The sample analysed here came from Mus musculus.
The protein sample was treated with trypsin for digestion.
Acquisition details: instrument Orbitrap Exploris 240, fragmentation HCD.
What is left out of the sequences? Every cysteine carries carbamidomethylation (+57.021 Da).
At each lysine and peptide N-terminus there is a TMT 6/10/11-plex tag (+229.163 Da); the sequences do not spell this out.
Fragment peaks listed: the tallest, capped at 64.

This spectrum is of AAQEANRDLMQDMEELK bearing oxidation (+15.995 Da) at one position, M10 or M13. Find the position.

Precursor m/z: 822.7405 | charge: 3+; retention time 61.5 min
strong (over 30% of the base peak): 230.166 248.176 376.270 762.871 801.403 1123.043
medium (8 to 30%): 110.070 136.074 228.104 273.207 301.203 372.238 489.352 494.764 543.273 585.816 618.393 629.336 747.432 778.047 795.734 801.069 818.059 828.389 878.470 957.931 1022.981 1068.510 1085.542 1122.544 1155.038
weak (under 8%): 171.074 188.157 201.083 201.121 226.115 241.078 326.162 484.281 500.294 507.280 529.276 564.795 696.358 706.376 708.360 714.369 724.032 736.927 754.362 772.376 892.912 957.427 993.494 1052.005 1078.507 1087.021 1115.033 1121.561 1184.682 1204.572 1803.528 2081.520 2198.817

Compatible with y5 at 878.470, y6 at 993.494 and y7 at 1121.561: M10. Not compatible: M13. The peptide is AAQEANRDLM(+15.99)QDMEELK; the site is M10.

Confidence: 99%
What each peak is: 230.166 is whole tag | 273.207 is a1 | 301.203 is b1 | 372.238 is b2 | 376.270 is y1 | 489.352 is y2 | 500.294 is b3 | 543.273 is b8^2 | 618.393 is y3 | 629.336 is b4 | 747.432 is y4 | 801.403 is precursor-64^3 | 878.470 is y5 | 993.494 is y6 | 1068.510 is b8-17 | 1085.542 is b8 | 1121.561 is y7